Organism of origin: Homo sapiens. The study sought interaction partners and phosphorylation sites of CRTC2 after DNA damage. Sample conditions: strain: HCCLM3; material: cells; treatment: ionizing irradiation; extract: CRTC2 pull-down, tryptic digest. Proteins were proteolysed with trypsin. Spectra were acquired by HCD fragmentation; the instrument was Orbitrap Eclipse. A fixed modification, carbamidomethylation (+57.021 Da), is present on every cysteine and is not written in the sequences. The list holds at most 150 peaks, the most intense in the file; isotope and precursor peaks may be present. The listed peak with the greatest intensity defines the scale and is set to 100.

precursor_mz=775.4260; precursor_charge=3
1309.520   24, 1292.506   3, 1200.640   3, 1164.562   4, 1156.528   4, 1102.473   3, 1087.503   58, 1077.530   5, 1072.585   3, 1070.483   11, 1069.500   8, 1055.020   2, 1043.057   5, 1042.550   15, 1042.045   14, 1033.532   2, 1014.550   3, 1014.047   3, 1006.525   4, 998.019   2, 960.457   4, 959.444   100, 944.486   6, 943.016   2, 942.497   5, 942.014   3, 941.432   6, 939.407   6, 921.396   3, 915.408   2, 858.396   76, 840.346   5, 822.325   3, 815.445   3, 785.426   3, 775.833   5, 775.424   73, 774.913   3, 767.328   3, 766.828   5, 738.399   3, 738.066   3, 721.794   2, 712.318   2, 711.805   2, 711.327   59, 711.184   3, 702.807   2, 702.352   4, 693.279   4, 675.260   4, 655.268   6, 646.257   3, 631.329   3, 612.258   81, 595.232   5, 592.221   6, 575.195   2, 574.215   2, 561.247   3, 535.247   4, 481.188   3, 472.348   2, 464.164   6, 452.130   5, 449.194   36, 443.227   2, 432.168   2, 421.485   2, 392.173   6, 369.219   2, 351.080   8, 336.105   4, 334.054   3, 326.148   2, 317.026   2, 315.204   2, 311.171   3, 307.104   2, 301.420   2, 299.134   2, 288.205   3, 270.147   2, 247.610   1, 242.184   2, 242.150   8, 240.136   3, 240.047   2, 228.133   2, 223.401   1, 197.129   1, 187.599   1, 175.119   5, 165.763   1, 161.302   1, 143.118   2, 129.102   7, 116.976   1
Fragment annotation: {"175.119": "y1", "631.329": "y5", "702.352": "y6", "815.445": "y7", "944.486": "y8", "1072.585": "y9", "1200.640": "y10", "785.426": "y13(2+)", "942.014": "y16(2+)", "1006.525": "y17(2+)", "1042.045": "y18(2+)", "242.184": "b2", "998.019": "y17-NH3(2+)", "1033.532": "y18-NH3(2+)", "369.219": "b7-H2O(2+)", "775.424": "parent(3+)", "1042.550": "y18(2+)+i", "1043.057": "y18(2+)+2i"}
Assignment: LKAEAELLQQQKELAQEQAR, probability 90%
Elemental formula: C99H170N30O34
Precursor error: +2.8 ppm
Matched intensity: 18%
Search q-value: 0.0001
Protein match: Plectin (PLEC, Q15149)
Protein positions: 2462-2481
Organism: Homo sapiens
Residues the ladder does not order: L1-K2, A5-L7, L8-Q10, Q16-A19